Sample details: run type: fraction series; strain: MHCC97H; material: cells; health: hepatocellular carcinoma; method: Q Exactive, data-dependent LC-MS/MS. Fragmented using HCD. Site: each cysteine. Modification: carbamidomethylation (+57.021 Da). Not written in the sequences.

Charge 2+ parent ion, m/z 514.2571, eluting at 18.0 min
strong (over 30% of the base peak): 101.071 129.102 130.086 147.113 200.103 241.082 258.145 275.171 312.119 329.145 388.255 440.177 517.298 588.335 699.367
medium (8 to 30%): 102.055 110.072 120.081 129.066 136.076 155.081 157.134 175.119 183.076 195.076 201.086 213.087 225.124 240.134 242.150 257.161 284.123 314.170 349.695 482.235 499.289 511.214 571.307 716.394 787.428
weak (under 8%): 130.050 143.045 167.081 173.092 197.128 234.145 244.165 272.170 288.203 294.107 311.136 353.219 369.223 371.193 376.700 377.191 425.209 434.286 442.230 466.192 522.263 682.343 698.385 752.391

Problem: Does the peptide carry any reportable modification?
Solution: Yes, it carries cyclisation to pyroglutamate on the N-terminus.

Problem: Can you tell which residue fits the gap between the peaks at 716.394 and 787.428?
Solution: The separation is 71.034, consistent with alanine (A) at residue mass 71.037.

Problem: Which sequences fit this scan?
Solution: [-17.0265]-QEAQAELQK
Probability correct: 0.99

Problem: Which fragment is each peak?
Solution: y1 147.113 | y2 275.171 | y3 388.255 | y4 517.298 | y5 588.335 | y6 716.394 | y7 787.428 | b2 241.082 | b3 312.119 | b4 440.177 | b5 511.214 | y1-H2O 129.102 | y1-NH3 130.086 | y2-H2O 257.161 | y2-NH3 258.145 | y4-H2O 499.289 | y5-NH3 571.307 | y6-H2O 698.385 | y6-NH3 699.367 | y6-H2O++ 349.695 | b3-H2O 294.107 | a2 213.087 | a3 284.123 | internal EA-CO 173.092 | internal EA-H2O 183.076 | internal AQ 200.103 | internal EA 201.086 | internal LQ 242.150 | internal EAQ-H2O 311.136 | internal AEL 314.170 | internal EAQ 329.145 | internal ELQ 371.193 | internal QAEL 442.230 | imm Q 101.071 | imm E 102.055

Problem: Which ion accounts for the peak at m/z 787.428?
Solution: Peak m/z 787.428 -> y7: the last 7 residues (AQAELQK), charge 1+.